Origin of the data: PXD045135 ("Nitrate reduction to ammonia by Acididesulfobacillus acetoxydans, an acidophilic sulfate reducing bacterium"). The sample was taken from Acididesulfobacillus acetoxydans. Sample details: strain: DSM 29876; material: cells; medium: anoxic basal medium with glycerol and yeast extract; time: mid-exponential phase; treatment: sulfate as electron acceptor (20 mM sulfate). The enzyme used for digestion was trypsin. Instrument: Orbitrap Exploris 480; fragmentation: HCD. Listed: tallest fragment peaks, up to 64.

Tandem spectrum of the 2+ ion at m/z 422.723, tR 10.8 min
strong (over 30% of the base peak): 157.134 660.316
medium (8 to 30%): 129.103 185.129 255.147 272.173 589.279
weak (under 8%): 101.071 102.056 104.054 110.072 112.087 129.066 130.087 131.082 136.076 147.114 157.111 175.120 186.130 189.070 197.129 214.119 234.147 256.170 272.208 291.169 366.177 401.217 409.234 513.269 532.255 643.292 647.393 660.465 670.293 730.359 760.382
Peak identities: 101.07 [AG-CO internal]; 102.06 [immonium E]; 104.05 [immonium M]; 112.09 [immonium R-NH3]; 129.07 [AG internal]; 157.11 [y1-H2O]; 157.13 [a2]; 175.12 [y1]; 185.13 [b2]; 189.07 [GM internal]; 255.15 [y2-NH3]; 256.17 [b3]; 272.17 [y2]; 401.22 [y3]; 532.26 [y4]; 589.28 [y5]; 643.29 [y6-NH3]; 660.32 [y6]
Suggested sequence: AIAGMEPR (near certain)
PTMs: none
Elemental formula: C35H61N11O11S
Calculated monoisotopic mass: 843.4273 Da
Backbone bonds with an ion: 6 of 7
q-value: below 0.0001
Protein match: 4-hydroxybutyryl-CoA dehydratase/vinylacetyl-CoA-Delta-isomerase (DEACI_1870, A0A8S0XWR9)
Position in protein: 481-488
Neutral mass: 843.431 Da
Order taken from the database: A1-I2